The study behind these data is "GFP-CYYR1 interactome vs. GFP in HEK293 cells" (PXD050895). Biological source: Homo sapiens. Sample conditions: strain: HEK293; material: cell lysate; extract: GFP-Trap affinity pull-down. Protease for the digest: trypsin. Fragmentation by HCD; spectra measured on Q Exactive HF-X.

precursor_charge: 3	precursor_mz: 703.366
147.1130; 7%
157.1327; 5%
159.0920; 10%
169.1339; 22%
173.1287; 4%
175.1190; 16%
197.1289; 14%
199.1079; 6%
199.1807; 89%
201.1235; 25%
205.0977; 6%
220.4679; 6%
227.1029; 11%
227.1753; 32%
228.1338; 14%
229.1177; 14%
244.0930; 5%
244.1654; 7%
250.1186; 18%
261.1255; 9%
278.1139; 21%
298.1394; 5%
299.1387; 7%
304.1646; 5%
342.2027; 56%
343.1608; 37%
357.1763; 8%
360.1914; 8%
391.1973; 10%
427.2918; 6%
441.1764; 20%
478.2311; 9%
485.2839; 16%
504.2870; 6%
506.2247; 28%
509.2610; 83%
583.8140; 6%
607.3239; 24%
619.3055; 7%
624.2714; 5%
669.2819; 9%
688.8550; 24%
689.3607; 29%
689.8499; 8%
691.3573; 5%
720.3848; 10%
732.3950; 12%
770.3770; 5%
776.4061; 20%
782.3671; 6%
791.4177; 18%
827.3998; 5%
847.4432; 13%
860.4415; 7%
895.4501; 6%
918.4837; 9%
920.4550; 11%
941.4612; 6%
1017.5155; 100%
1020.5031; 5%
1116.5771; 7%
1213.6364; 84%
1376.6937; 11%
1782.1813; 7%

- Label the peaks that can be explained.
  169.1339: int PV-CO; 173.1287: int LS-CO; 175.1190: y1; 197.1289: int PV; 199.1079: int PE-CO; 199.1807: a2; 201.1235: int LS; 227.1029: int PE; 227.1753: b2; 228.1338: int IN; 229.1177: int ID; 250.1186: int NY-CO; 261.1255: int YP; 278.1139: int NY; 298.1394: int PEA; 342.2027: b3; 343.1608: int DIN; 360.1914: int YPV; 391.1973: int INY; 441.1764: int NYY; 504.2870: y4; 506.2247: int DINY; 509.2610: y9++; 607.3239: y11++; 688.8550: y12++; 689.3607: y12++ M+1; 720.3848: y6; 732.3950: b6; 770.3770: y13++; 791.4177: y7; 827.3998: y14++; 895.4501: b7; 920.4550: y8; 941.4612: y16++; 1017.5155: y9; 1116.5771: y10; 1213.6364: y11; 1376.6937: y12

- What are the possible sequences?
  IIDINYYPVPEACLSNKR, probability 99%